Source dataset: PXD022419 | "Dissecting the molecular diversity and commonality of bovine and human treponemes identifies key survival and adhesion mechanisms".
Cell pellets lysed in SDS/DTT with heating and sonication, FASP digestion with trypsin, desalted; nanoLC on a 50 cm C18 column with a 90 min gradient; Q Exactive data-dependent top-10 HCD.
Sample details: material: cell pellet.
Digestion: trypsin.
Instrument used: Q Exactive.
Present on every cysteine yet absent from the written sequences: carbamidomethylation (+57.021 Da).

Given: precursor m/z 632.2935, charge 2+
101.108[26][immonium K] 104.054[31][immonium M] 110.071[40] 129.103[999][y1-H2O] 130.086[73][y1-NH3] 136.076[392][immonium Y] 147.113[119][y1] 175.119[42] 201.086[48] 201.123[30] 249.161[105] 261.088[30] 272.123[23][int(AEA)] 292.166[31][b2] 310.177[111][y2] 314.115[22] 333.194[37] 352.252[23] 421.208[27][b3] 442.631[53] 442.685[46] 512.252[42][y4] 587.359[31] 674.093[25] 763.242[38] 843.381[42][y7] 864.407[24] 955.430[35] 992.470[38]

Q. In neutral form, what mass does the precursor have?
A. Neutral mass = 2 × (m/z − 1.00728) = 1262.572 Da.

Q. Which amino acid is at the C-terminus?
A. K = lysine.

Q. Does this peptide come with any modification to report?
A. No, none.

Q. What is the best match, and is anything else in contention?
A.
- YKEMAEAMYK 99%

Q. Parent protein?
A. Tetratricopeptide repeat protein (Modular protein) (TPHV1_40136, A0A0B7GVW0, Treponema phagedenis), residues 572 to 581 (not unique: other genes encoding it, 1).

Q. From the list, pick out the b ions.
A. b2 and b3.

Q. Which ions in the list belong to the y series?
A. y1, y2, y4 and y7.